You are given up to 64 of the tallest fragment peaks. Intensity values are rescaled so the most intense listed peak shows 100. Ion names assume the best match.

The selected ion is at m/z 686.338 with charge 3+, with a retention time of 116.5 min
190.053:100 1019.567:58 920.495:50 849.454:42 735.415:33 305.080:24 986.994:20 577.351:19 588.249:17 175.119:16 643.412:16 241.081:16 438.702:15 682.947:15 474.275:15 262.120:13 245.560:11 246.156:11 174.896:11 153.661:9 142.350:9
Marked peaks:
- y1, 175.119
- y2, 246.156
- y5, 577.351
- y7, 735.415
- y8, 849.454
- y9, 920.495
- y10, 1019.567
- b1, 190.053
- b2, 305.080
- b2-CH4SO, 241.081
Candidate peptides: {"(ac)-M(ox)DFGSLETVVANSAFIAAR": "99%"}
Molecular formula: C90H141N23O30S
Calculated monoisotopic mass: 2055.9935 Da
Share of listed intensity explained: 71%
Protein match: Rhodopsin kinase GRK1 (Grk1, Q9WVL4)
Residues: 1-19
Species: Mus musculus
Observed mass: 2055.992 Da

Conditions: Organism: Mus musculus. Sample details: material: retina; genotype: wild type; health: healthy; time: postnatal day 38; setting: dark rearing to postnatal day 28, then cyclic light rearing for 9 days; sex: male. Protease: trypsin. Run on Q Exactive, fragmented with HCD.